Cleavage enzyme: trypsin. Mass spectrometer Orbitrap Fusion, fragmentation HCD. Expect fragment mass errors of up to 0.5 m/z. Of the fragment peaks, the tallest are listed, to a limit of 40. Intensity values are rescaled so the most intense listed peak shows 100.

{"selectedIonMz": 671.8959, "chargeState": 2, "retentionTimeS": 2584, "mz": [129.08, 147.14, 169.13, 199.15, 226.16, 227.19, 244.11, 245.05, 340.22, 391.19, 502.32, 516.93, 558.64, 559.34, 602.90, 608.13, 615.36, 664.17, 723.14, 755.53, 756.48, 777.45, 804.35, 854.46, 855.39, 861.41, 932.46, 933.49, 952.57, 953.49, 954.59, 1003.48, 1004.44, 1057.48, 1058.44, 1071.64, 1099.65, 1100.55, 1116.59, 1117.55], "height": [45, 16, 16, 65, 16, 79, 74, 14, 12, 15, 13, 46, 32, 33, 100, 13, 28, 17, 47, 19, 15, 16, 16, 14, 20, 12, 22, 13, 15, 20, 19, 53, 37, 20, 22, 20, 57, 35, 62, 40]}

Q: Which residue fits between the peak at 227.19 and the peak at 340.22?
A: A gap of 113.03 fits leucine or isoleucine (L/I), residue mass 113.08.

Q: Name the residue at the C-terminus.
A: Lysine [K].

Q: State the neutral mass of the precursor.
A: With 1.00728 as the proton mass, (m/z − 1.00728) × 2 = 1341.777 Da.

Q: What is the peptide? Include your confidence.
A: ILIAQQREFPK
ID confidence: very strong

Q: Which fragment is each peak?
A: y1-H2O at 129.08, y1 at 147.14, a2 at 199.15, y2-H2O at 226.16, b2 at 227.19, y2 at 244.11, b3 at 340.22, y3 at 391.19, y8^2 or y4-H2O at 502.32, y9^2 at 558.64, y10^2 at 615.36, y6 at 804.35, y7 at 932.46, y7+i at 933.49, b8 at 952.57, y8 at 1003.48, y8+i at 1004.44, a9 at 1071.64, b9 at 1099.65, b9+i at 1100.55, y9 at 1116.59, y9+i at 1117.55